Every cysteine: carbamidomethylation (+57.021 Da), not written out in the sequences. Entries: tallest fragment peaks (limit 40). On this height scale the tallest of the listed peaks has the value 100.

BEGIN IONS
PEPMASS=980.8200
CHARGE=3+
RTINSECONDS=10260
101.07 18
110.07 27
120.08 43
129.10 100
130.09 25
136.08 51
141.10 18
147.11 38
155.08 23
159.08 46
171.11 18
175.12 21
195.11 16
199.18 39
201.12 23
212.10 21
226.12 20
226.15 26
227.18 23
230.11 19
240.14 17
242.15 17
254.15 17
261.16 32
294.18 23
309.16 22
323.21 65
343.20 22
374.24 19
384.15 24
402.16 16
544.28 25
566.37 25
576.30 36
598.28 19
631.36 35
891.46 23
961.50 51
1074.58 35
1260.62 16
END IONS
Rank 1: TGSSSPPGGPPKPGSQLDSMLGSLQSDLNK via the M+1 peak
Probability correct: 90%
Modifications: none | Chemical formula: C123H203N35O46S | Intensity explained: 47% | Cleavages seen: 7 of 29 | Organism: Homo sapiens | Neutral mass: 2939.438 Da (M+1 peak) | Order taken from the database: T1-G2, S3-M20, G22-Q25, S26-D27
Peak labels: imm(Q) (101.07) | y1-H2O (129.10) | y1-NH3 (130.09) | y1 (147.11) | b2 (159.08) | internal-PGG (212.10) | y2 (261.16) | internal-PPGG (309.16) | internal-PPK (323.21) | y3 (374.24) | b5-H2O (402.16) | y5 (576.30) | internal-PGSQLD (598.28) | y9 (961.50) | y10 (1074.58)

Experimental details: Organism: Homo sapiens. Experimental condition: material: peripheral blood mononuclear cells; treatment: inflammatory stimulation plus dexamethasone; extract: cytoplasmic proteins. Enzymatic digestion was performed using trypsin. The fragmentation method was HCD.